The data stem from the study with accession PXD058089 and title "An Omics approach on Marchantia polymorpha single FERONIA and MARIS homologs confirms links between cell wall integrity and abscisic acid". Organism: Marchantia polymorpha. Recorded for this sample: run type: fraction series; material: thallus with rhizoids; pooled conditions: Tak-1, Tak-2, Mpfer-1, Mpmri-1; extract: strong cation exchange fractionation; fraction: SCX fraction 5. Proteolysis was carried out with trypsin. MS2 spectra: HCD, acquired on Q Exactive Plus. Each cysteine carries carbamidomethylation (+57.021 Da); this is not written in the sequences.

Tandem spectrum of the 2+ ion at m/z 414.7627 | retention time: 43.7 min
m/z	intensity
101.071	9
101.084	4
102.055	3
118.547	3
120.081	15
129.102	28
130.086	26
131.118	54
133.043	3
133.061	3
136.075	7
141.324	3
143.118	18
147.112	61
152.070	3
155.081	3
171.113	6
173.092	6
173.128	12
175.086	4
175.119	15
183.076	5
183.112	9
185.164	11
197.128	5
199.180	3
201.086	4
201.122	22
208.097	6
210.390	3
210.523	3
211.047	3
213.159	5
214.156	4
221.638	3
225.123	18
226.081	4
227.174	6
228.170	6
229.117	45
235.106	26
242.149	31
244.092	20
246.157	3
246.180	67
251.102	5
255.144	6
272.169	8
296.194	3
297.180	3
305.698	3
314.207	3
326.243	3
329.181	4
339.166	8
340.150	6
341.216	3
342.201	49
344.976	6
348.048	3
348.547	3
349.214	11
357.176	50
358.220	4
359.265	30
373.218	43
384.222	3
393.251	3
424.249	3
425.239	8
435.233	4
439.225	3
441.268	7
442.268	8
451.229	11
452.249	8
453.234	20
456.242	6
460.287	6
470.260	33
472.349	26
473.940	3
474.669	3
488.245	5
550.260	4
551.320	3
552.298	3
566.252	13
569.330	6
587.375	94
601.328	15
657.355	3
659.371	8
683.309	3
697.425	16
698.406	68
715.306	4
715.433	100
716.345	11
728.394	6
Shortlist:
1. IQDIIVK (prob. 99%)
Calculated monoisotopic mass: 827.5117 Da | Mass error: -1.0 ppm | Share of listed intensity explained: 66% | Bond coverage: 6 of 6 | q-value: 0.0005 | Observed mass: 827.511 Da | Order taken from the database: none
Marked peaks:
ion	m/z
immonium Q	101.071
y1-18	129.102
y1-17	130.086
y1	147.112
int. IV-28	185.164
int. II-28	199.180
int. DI-28	201.122
int. IV	213.159
a2	214.156
b2-17	225.123
int. II	227.174
y2-18	228.170
int. DI	229.117
b2	242.149
int. QD	244.092
y2	246.180
int. IIV	326.243
a3	329.181
b3-18	339.166
b3-17	340.150
int. DII	342.201
y6-18^2	349.214
b3	357.176
y6^2	358.220
y3	359.265
int. DIIV	441.268
a4	442.268
b4-18	452.249
b4-17	453.234
b4	470.260
y4	472.349
y5	587.375
y6-18	697.425
y6-17	698.406
y6	715.433